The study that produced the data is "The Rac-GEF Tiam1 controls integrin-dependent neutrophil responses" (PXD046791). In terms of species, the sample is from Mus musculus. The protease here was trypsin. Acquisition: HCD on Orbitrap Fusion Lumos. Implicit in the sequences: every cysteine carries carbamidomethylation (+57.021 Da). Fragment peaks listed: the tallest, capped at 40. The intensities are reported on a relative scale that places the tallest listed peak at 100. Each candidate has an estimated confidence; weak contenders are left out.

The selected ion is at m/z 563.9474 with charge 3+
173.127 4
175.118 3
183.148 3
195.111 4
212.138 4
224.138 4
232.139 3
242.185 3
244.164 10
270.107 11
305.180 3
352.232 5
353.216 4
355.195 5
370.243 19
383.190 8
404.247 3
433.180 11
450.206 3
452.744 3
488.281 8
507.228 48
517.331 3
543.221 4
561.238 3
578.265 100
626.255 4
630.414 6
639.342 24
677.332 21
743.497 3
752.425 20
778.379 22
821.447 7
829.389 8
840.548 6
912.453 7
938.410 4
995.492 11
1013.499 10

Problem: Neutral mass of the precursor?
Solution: 1688.820 Da, obtained as 3 × (m/z − 1.00728).

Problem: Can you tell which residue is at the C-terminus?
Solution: Arginine (R)

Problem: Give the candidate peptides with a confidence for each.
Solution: KLQPGDLCTVAGW[+31.9898]GR
Certainty: 0.90

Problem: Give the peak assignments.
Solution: 175.118 -> y1+, 232.139 -> y2+, 450.206 -> y3+, 507.228 -> y4+, 578.265 -> y5+, 677.332 -> y6+, 778.379 -> y7+, 938.410 -> y8+, 242.185 -> b2+, 370.243 -> b3+, 639.342 -> b6+, 752.425 -> b7+, 912.453 -> b8+, 1013.499 -> b9+, 433.180 -> y3-NH3+, 561.238 -> y5-NH3+, 352.232 -> b3-H2O+, 353.216 -> b3-NH3+, 995.492 -> b9-H2O+, 270.107 -> PGD internal, 383.190 -> PGDL internal, 543.221 -> PGDLC internal

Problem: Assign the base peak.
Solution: m/z 578.265 is y5+: the last 5 residues (AGWGR), charge 1+.

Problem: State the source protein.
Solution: Cathepsin G (Ctsg, P28293), residues 135 to 149.

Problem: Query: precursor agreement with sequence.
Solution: -6.0 ppm, based on a calculated m/z of 563.9508.